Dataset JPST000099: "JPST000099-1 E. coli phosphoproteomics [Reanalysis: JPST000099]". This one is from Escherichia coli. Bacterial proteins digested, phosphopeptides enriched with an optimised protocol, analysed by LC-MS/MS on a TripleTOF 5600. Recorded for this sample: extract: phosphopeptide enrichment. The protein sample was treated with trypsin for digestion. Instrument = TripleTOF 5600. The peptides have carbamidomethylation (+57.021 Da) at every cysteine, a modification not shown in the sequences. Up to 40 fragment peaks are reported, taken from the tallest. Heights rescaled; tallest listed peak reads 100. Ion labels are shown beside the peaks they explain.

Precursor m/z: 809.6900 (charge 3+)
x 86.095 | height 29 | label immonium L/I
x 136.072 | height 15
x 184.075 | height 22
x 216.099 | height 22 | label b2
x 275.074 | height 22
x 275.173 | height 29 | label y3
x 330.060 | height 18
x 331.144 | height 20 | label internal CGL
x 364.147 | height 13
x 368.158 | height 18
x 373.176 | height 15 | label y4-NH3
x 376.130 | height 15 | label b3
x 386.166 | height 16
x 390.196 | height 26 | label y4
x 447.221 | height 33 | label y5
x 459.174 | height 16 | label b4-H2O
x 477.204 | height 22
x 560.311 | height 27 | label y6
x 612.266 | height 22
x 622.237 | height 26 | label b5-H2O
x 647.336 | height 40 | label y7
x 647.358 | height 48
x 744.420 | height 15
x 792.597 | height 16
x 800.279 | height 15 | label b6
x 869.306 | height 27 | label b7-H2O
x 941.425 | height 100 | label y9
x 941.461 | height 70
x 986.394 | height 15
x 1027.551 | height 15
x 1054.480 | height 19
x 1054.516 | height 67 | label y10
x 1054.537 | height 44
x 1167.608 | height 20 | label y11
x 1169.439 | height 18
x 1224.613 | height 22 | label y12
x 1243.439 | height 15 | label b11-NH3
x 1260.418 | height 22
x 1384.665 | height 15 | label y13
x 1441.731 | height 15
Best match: NTCTYCSVGCGLLMYSLGDGAK
Probability correct: 99%
PTMs: only the fixed ones
Formula: C100H159N27O35S4
Theoretical neutral mass: 2426.0375 Da
Precursor error: +4.4 ppm
Matched intensity: 55%
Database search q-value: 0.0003